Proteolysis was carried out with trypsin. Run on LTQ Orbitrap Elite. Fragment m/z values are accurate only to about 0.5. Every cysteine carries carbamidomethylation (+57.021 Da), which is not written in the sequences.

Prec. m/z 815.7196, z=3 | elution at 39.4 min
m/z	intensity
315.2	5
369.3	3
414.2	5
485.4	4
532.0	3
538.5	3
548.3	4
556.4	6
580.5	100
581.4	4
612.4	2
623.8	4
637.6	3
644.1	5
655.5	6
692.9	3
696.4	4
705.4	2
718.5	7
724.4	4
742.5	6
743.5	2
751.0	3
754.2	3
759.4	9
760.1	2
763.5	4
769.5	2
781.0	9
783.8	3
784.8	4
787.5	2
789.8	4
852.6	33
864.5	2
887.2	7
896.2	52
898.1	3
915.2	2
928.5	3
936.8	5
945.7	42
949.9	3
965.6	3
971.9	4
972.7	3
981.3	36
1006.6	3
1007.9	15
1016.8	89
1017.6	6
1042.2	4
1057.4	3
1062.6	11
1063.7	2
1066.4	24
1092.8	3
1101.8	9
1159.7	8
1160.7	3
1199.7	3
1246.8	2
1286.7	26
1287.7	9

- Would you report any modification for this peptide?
  No reportable modification.

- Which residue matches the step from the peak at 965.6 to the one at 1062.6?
  Taking the difference yields 97.0, in agreement with proline (P), residue mass 97.1.

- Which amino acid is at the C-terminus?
  R = arginine.

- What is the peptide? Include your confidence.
  DGAAVAAVSADRDSPPCSGLNATSR
Reliability: 99%
Alternatives: nothing close

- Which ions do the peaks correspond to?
  580.5  y11++
1016.8  y20++
896.2  y17++
945.7  y18++
981.3  y19++
852.6  y16++
1286.7  b14+
1066.4  y21++
1007.9  y20-H2O++
1062.6  y10+
1287.7  b14+ isotope
759.4  y14++
1101.8  y22++
1159.7  y11+
718.5  y7+
742.5  b9+
556.4  b7+
655.5  b8+
315.2  b4+
644.1  b14++
548.3  y5+
623.8  y12++
485.4  b6+
1042.2  b22++
538.5  b7-H2O+
928.5  b11+
965.6  y9+
1006.6  b21++
1160.7  y11+ isotope
1199.7  b13+
1063.7  y10+ isotope
864.5  b18++
787.5  y8-H2O+
1246.8  y12+
743.5  b9+ isotope

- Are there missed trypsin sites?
  Missed cleavage count: 1; located after R12.

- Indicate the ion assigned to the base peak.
  At m/z 580.5: y11++, corresponding to the last 11 residues (PPCSGLNATSR), charge 2+.

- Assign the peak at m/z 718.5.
  That peak, m/z 718.5, is y7+: the last 7 residues (GLNATSR), charge 1+.